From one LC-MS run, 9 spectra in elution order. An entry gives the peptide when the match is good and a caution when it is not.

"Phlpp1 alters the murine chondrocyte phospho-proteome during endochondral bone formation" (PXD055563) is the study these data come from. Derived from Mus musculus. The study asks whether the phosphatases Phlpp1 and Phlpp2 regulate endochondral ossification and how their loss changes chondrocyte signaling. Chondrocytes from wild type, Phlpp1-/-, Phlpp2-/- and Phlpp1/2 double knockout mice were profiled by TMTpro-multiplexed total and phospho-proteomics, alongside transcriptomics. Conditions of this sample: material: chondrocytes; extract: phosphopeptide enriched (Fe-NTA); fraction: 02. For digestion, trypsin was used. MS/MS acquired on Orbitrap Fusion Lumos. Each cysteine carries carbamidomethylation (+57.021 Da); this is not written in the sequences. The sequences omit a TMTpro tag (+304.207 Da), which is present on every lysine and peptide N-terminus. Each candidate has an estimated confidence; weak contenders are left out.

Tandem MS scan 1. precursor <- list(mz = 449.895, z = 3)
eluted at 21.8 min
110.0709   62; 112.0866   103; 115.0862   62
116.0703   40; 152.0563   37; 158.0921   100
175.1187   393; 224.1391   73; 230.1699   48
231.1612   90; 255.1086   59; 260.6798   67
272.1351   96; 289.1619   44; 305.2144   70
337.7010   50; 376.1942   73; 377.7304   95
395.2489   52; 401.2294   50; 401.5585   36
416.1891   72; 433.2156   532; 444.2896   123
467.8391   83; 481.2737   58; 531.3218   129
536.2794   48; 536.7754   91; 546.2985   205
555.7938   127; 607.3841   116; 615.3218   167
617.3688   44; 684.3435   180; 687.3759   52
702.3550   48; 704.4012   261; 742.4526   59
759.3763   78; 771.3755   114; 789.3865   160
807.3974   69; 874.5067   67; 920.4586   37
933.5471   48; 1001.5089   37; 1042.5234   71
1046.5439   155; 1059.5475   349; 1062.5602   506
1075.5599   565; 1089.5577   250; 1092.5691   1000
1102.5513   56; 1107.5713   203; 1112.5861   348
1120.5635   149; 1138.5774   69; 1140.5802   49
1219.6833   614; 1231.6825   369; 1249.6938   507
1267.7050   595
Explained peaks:
175.1187	y1
289.1619	y2
376.1942	y3
433.2156	y4
546.2985	y5
231.1612	b1++
158.0921	y1-NH3
272.1351	y2-NH3
416.1891	y4-NH3
615.3218	y6-H3PO4
702.3550	y7-H3PO4
789.3865	y8-H3PO4
531.3218	b2-NH3
617.3688	b3-H2O
704.4012	b4-H3PO4
874.5067	b6-H3PO4
481.2737	b7-H3PO4++
607.3841	a3
112.0866	imm R-NH3
305.2144	tag ion
Best match: RSSS(ph)LGSNR, 0.90; alternatively RSS(ph)SLGSNR, 0.10
The fragments leave the site open.
Chemical formula: C44[13C]7H92N17[15N]2O21P
Bonds covered: 6 of 8
Taxon: Mus musculus
Order not shown by the fragments: S2-S4

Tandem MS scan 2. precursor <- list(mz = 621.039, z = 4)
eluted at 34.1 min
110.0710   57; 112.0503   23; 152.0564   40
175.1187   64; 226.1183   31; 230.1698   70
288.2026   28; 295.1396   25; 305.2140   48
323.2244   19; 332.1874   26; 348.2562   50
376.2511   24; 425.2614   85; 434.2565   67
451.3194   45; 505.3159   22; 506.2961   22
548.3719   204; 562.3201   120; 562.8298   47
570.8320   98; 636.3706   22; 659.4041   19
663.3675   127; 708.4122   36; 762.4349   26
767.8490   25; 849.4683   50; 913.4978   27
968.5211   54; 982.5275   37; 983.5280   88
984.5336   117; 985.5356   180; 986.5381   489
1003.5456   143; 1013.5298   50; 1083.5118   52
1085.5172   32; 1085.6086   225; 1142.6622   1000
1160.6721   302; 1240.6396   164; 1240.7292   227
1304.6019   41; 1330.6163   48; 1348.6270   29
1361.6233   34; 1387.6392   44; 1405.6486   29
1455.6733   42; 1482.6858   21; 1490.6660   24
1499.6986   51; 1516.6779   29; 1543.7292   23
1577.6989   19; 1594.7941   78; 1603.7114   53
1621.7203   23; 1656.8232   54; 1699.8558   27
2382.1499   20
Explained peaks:
175.1187	y1
288.2026	y2
425.2614	y3
562.3201	y4
663.3675	y5
332.1874	y5++
762.4349	y6
849.4683	y7
1348.6270	b9-H3PO4
1405.6486	b10-H3PO4
767.8490	b11-H3PO4++
1621.7203	b12-H3PO4
110.0710	imm H
305.2140	tag ion
Best match: REEQTDTS(ph)DGESVTHHIR, 0.45; alternatively REEQTDT(ph)SDGESVTHHIR, 0.25; alternatively REEQT(ph)DTSDGESVTHHIR, 0.20
The fragments leave the site open.
Taxon: Mus musculus

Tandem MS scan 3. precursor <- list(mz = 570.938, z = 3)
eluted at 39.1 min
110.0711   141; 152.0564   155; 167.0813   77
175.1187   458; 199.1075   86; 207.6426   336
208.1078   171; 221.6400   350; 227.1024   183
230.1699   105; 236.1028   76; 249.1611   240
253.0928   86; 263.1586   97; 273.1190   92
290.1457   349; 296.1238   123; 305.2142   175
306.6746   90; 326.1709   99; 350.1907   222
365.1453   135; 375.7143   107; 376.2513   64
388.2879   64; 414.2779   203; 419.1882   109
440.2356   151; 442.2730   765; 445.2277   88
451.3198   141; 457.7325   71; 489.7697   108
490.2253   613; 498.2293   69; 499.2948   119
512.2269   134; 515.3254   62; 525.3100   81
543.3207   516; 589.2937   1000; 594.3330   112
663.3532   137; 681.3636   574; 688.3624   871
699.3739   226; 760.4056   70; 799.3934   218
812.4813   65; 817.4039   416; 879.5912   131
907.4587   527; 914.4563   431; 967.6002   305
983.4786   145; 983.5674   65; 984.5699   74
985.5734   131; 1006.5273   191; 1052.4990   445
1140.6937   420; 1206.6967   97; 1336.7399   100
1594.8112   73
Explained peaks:
175.1187	y1
290.1457	y2
419.1882	y3
490.2253	y4
589.2937	y5
688.3624	y6
817.4039	y7
914.4563	y8
457.7325	y8++
442.2730	b1
221.6400	b1++
543.3207	b2
512.2269	b6++
273.1190	y2-NH3
799.3934	y7-H2O
983.4786	y9-H3PO4
525.3100	b2-H2O
263.1586	b2-H2O++
306.6746	b3-H2O++
699.3739	b4-H3PO4
350.1907	b4-H3PO4++
414.2779	a1
515.3254	a2
199.1075	internal PE-CO
227.1024	internal PE
326.1709	internal PEV
110.0711	imm H
305.2142	tag ion
Best match: HTSS(ph)PEVVAEDR, 0.50; alternatively HTS(ph)SPEVVAEDR, 0.45; alternatively HT(ph)SSPEVVAEDR, 0.05
The fragments leave the site open.
Taxon: Mus musculus

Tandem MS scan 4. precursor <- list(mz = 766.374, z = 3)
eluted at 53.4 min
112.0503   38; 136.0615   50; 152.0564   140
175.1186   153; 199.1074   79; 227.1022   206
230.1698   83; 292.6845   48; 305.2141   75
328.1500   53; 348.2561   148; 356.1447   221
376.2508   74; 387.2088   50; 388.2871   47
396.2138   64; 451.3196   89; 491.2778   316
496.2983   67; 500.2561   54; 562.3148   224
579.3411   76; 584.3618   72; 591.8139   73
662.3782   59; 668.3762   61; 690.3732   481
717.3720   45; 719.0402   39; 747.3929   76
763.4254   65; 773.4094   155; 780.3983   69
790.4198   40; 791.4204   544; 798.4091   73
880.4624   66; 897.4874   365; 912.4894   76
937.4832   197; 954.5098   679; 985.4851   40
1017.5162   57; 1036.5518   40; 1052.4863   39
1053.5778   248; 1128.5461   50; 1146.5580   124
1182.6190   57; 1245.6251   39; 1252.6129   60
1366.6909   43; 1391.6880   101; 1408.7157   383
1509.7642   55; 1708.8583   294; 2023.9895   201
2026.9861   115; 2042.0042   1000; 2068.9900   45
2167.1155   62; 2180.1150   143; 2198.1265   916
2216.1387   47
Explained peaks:
175.1186	y1
1052.4863	y9
376.2508	b1
491.2778	b2
562.3148	b3
690.3732	b4
791.4204	b5
1017.5162	b7
1146.5580	b8
1245.6251	b9
584.3618	y5-H3PO4
292.6845	y5-H3PO4++
897.4874	y8-H3PO4
954.5098	y9-H3PO4
1053.5778	y10-H3PO4
1182.6190	y11-H3PO4
591.8139	y11-H3PO4++
1408.7157	y13-H3PO4
1509.7642	y14-H3PO4
1708.8583	y16-H3PO4
773.4094	b5-H2O
1128.5461	b8-H2O
348.2561	a1
662.3782	a4
763.4254	a5
199.1074	internal TP
227.1022	internal PE
328.1500	internal TPE
356.1447	internal PEE
305.2141	tag ion
Best match: ADAQTPEEVGPSEAS(ph)LRR, 0.98
Chemical formula: C86[13C]7H155N26[15N]2O37P
Bonds covered: 9 of 17
Taxon: Mus musculus
Order not shown by the fragments: P6-E7, G10-R17

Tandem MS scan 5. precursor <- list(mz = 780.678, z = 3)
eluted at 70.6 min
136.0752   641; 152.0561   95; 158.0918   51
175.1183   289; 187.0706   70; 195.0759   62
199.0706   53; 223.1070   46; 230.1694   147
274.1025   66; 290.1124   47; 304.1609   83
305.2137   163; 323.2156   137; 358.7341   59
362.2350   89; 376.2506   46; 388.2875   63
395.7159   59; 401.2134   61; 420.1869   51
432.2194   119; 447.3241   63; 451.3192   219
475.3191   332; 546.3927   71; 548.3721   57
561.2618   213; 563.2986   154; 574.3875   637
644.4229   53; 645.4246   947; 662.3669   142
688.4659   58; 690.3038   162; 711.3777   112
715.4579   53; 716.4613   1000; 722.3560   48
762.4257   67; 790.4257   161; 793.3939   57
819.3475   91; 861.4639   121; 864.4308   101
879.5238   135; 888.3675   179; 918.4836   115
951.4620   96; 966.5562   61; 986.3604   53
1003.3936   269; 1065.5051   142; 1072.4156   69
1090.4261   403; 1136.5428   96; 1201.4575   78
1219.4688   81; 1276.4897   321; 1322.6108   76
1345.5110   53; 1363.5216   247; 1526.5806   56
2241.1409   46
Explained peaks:
175.1183	y1
304.1609	y2
432.2194	y3
561.2618	y4
690.3038	y5
819.3475	y6
362.2350	b1
475.3191	b2
574.3875	b3
645.4246	b4
716.4613	b5
879.5238	b6
966.5562	b7
158.0918	y1-NH3
888.3675	y7-H3PO4
1003.3936	y8-H3PO4
1090.4261	y9-H3PO4
1219.4688	y10-H3PO4
1276.4897	y11-H3PO4
1363.5216	y12-H3PO4
1526.5806	y13-H3PO4
447.3241	a2
546.3927	a3
688.4659	a5
187.0706	internal GE
274.1025	internal SGE
136.0752	imm Y
305.2137	tag ion
Best match: GLVAAYSGESDS(ph)EEEQER, 0.99
Chemical formula: C87[13C]7H148N23[15N]2O42P
Bonds covered: 13 of 17
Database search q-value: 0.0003
Taxon: Mus musculus
Order not shown by the fragments: G8-S12

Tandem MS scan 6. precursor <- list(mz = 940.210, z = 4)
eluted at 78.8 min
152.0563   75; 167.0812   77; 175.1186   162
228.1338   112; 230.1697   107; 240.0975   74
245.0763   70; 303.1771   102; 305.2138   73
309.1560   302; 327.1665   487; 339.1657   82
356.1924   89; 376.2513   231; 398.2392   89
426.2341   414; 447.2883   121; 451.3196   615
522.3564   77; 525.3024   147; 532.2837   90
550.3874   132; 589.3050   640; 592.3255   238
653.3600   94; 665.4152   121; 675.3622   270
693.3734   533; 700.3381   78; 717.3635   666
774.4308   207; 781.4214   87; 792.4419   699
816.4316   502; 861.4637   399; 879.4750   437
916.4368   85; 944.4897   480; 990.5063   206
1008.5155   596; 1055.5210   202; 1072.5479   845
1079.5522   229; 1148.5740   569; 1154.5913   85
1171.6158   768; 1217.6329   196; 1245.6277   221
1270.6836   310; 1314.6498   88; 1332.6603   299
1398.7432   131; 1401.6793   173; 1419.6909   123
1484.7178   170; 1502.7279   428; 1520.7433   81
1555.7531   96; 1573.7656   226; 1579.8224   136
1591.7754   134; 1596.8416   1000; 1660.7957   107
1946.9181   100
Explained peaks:
175.1186	y1
303.1771	y2
532.2837	y4
589.3050	y5
717.3635	y6
816.4316	y7
944.4897	y8
1072.5479	y9
1171.6158	y10
1270.6836	y11
1398.7432	y12
1596.8416	y14
376.2513	b1
592.3255	b3
693.3734	b4
792.4419	b5
879.4750	b6
1008.5155	b7
1079.5522	b8
700.3381	y6-NH3
1055.5210	y9-NH3
1154.5913	y10-NH3
1579.8224	y14-NH3
675.3622	b4-H2O
774.4308	b5-H2O
861.4637	b6-H2O
990.5063	b7-H2O
1148.5740	b9-H3PO4
1245.6277	b10-H3PO4
1332.6603	b11-H3PO4
1419.6909	b12-H3PO4
1520.7433	b13-H3PO4
1591.7754	b14-H3PO4
228.1338	internal QV
309.1560	internal PTQ-H2O
327.1665	internal PTQ
356.1924	internal VQQ
426.2341	internal VPTQ
525.3024	internal PTQVV
653.3600	internal PTQVVQ
305.2138	tag ion
Best match: ASETVSEAS(ph)PSSTASQTGVPTQVVQQVQGTQQR, 0.90
Chemical formula: C145[13C]7H255N44[15N]2O62P
Bonds covered: 19 of 32
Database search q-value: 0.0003
Order not shown by the fragments: S2-E3, S9-V19, P20-T21, T30-Q31

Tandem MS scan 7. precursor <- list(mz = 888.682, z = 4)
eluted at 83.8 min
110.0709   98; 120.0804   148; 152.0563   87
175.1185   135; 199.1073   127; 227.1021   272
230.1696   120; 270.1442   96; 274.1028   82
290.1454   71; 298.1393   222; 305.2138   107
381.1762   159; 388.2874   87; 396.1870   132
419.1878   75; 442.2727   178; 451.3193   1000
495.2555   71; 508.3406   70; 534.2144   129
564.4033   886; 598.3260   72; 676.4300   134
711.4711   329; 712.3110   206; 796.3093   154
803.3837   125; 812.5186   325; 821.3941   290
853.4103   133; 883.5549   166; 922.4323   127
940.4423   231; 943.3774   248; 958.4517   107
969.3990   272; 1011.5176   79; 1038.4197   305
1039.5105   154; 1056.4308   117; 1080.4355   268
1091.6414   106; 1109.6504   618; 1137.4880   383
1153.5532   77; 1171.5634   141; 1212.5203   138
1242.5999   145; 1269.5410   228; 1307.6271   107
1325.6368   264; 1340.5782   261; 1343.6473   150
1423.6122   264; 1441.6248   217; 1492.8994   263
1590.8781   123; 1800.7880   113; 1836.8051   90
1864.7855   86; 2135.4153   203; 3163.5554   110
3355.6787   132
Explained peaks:
451.3193	y1
564.4033	y2
711.4711	y3
812.5186	y4
883.5549	y5
1109.6504	y7
442.2727	b1
969.3990	b6
1056.4308	b7
1212.5203	b9
1269.5410	b10
1340.5782	b11
1441.6248	b12
1091.6414	y7-H2O
598.3260	b3-H3PO4
958.4517	b7-H3PO4
1038.4197	b7-H2O
1137.4880	b8-H2O
1171.5634	b10-H3PO4
1242.5999	b11-H3PO4
1343.6473	b12-H3PO4
1423.6122	b12-H2O
712.3110	b12-H2O++
1836.8051	b17-H2O
199.1073	internal TP
227.1021	internal EP
270.1442	internal ATP
274.1028	internal TGD
298.1393	internal PEA
110.0709	imm H
120.0804	imm F
305.2138	tag ion
Best match: HSS(ph)TGDSVGGATPATGSVSGESEPEATFLK, 0.40; alternatively HS(ph)STGDSVGGATPATGSVSGESEPEATFLK, 0.30; alternatively HSST(ph)GDSVGGATPATGSVSGESEPEATFLK, 0.20
The fragments leave the site open.
Taxon: Mus musculus

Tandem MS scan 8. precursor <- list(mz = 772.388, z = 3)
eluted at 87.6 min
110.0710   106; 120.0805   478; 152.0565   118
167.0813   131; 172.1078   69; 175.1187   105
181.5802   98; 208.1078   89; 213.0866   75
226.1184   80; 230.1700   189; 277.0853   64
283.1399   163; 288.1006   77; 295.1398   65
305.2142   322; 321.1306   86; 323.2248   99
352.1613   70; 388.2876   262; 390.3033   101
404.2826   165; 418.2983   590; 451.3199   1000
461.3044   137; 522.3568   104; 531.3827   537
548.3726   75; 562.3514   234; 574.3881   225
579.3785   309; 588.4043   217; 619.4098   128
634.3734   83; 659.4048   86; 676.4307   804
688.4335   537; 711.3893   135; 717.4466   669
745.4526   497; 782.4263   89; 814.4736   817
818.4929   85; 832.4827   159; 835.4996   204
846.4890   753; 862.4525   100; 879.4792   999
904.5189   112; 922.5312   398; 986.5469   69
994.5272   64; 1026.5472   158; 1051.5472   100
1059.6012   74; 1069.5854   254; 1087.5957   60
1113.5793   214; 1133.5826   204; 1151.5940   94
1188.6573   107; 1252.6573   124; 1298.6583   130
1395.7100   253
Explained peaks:
451.3199	y1
579.3785	y2
676.4307	y3
418.2983	b1
531.3827	b2
588.4043	b3
717.4466	b4
846.4890	b5
1151.5940	b8
1298.6583	b9
562.3514	y2-NH3
659.4048	y3-NH3
745.4526	y4-H3PO4
832.4827	y5-H3PO4
986.5469	b7-CH4SO
1087.5957	b8-CH4SO
1133.5826	b8-H2O
390.3033	a1
818.4929	a5
226.1184	internal PQ
277.0853	internal EM(ox)
120.0805	imm F
305.2142	tag ion
Best match: ILGEEM(ox)GTFSSS(ph)PQK, 0.90; alternatively ILGEEM(ox)GTFSS(ph)SPQK, 0.05
The fragments leave the site open.
Chemical formula: C85[13C]14H162N19[15N]4O35PS
Bonds covered: 10 of 14
Taxon: Mus musculus
Order not shown by the fragments: M6-T8, S10-S12

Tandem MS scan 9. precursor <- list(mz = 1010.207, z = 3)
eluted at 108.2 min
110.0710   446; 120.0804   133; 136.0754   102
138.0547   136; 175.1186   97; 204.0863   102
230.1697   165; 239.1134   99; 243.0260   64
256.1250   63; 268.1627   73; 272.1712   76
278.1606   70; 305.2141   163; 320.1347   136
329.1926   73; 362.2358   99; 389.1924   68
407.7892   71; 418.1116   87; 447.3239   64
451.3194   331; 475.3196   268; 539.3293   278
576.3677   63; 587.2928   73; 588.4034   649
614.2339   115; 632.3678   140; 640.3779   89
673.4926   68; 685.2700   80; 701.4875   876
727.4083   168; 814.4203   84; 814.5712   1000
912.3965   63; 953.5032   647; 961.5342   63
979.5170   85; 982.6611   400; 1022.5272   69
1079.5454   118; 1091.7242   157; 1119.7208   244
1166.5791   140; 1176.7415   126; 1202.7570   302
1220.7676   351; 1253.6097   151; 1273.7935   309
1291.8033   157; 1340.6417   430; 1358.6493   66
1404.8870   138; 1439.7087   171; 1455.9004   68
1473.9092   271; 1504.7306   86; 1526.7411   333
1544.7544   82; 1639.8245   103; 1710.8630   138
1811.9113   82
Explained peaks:
175.1186	y1
272.1712	y2
329.1926	y3
539.3293	y5
640.3779	y6
727.4083	y7
953.5032	y9
362.2358	b1
475.3196	b2
588.4034	b3
701.4875	b4
814.5712	b5
982.6611	b7
1119.7208	b8
1220.7676	b9
1291.8033	b10
1404.8870	b11
1022.5272	y10-H3PO4
1079.5454	y11-H3PO4
1166.5791	y12-H3PO4
1253.6097	y13-H3PO4
1340.6417	y14-H3PO4
1439.7087	y15-H3PO4
1526.7411	y16-H3PO4
1639.8245	y17-H3PO4
1710.8630	y18-H3PO4
1811.9113	y19-H3PO4
1202.7570	b9-H2O
1273.7935	b10-H2O
1473.9092	b12-H2O
447.3239	a2
673.4926	a4
1091.7242	a8
239.1134	internal HT
268.1627	internal PLG
110.0710	imm H
305.2141	tag ion
Best match: GILILPAHTALSVSSSGS(ph)PESTPLGPR, 0.99
Chemical formula: C124[13C]7H220N33[15N]2O44P
Bonds covered: 17 of 26
Taxon: Mus musculus
Order not shown by the fragments: P6-A7, S12-S18, P19-E20, P23-L24